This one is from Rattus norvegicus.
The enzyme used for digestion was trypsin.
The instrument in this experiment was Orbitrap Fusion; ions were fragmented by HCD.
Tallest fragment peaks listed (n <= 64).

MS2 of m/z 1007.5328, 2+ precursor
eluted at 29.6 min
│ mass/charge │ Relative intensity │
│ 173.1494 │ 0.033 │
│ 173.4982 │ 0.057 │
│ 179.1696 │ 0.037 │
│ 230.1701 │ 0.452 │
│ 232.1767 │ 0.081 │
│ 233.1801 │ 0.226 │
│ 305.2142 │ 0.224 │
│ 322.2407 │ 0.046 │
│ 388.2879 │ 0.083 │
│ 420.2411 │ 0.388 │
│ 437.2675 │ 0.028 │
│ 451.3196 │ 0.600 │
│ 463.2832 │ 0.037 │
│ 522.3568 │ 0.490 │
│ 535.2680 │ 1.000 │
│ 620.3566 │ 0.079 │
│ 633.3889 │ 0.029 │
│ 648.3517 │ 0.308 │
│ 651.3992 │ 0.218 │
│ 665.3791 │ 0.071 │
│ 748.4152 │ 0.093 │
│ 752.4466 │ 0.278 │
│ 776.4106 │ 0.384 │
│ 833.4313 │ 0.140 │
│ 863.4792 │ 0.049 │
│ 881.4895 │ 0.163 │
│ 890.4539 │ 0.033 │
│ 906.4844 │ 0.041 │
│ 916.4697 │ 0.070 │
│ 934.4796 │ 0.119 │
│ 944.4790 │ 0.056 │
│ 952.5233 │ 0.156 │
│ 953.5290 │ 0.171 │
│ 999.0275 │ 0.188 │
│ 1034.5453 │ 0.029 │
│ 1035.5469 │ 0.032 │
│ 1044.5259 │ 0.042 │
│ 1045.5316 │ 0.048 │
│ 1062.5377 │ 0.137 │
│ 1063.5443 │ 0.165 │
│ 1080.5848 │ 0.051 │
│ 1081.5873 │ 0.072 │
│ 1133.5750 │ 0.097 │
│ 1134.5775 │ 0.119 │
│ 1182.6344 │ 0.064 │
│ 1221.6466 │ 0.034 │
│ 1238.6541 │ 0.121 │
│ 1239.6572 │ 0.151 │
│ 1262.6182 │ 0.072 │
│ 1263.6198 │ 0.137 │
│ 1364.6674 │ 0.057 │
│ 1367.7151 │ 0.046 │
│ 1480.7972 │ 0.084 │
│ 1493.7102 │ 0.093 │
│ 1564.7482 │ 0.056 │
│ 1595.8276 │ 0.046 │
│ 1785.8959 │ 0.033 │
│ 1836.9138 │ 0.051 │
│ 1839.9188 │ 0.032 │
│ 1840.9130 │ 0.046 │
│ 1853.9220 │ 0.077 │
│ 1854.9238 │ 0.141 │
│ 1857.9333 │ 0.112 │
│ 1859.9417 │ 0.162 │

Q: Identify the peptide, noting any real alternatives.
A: [TMTpro]-DDLQGTQAETEAK[TMTpro]
Probability correct: 0.99

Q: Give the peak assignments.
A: 305.2142 whole tag; 420.2411 b1+; 451.3196 y1+; 522.3568 y2+; 535.2680 b2+; 620.3566 a3+; 633.3889 y3-H2O+; 648.3517 b3+; 651.3992 y3+; 748.4152 a4+; 752.4466 y4+; 776.4106 b4+; 833.4313 b5+; 863.4792 y5-H2O+; 881.4895 y5+; 906.4844 a6+; 916.4697 b6-H2O+; 934.4796 b6+; 952.5233 y6+; 953.5290 y6+ isotope; 999.0275 precursor-NH3++; 1034.5453 a7+; 1035.5469 a7+ isotope; 1044.5259 b7-H2O+; 1045.5316 b7-H2O+ isotope; 1062.5377 b7+; 1063.5443 b7+ isotope; 1080.5848 y7+; 1133.5750 b8+; 1134.5775 b8+ isotope; 1238.6541 y9+; 1239.6572 y9+ isotope; 1262.6182 b9+

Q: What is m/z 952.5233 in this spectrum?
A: The peak at m/z 952.5233 is y6+: the last 6 residues (AETEAK), charge 1+.

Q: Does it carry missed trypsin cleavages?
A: No missed sites.